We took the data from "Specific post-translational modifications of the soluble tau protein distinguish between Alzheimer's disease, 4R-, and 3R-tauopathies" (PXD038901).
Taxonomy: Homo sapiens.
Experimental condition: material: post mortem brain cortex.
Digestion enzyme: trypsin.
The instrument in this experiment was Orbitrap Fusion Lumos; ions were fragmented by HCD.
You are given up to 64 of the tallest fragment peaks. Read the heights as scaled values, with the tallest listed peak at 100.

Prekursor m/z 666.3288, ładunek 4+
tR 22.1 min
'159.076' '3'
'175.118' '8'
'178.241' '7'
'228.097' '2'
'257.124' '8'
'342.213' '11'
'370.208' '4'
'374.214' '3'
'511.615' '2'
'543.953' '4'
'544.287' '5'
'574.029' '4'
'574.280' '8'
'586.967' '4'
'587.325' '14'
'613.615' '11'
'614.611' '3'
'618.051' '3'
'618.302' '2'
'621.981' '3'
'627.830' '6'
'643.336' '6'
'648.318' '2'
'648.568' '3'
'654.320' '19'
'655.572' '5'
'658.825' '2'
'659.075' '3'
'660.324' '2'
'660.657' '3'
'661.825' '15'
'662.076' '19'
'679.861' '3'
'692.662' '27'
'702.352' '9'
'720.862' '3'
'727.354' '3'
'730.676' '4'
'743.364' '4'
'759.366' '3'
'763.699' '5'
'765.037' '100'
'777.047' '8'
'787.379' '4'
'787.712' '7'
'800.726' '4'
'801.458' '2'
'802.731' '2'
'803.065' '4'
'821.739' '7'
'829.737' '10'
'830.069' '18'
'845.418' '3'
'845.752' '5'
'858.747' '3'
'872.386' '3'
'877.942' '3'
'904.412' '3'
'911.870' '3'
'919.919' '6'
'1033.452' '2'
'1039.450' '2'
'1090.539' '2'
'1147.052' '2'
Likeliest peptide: ASSATFRPVIRGDRDESDDGGVAQR
Confidence in the match: 90%
Modified residues: none
Molecular formula: C108H176N38O41
Mass error: +0.2 ppm
Share of listed intensity explained: 39%
Bond coverage: 11 of 24
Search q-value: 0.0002
Precursor neutral mass: 2661.286 Da
Assigned peaks: y(1) +R = 175.118 | y(3) +AQ = 374.214 | y(6) +GGV = 587.325 | y(7) +D = 702.352 | y(9) +SD = 904.412 | y(10) +E = 1033.452 | y(24)^4 = 648.568 | b(2) +AS = 159.076 | b(13)^2 = 679.861 | b(15)^3 +RD = 543.953 | b(16)^3 +E = 586.967 | b(18)^3 +SD = 654.320 | b(19)^3 +D = 692.662 | b(21)^3 +GG = 730.676 | b(22)^3 +V = 763.699 | b(23)^3 +A = 787.379 | b(24)^3 +Q = 830.069 | b(3)-H2O = 228.097 | parent-H2O^4 = 661.825 | parent-NH3^4 = 662.076 | b(15)^3 iso1 = 544.287 | b(23)^3 iso1 = 787.712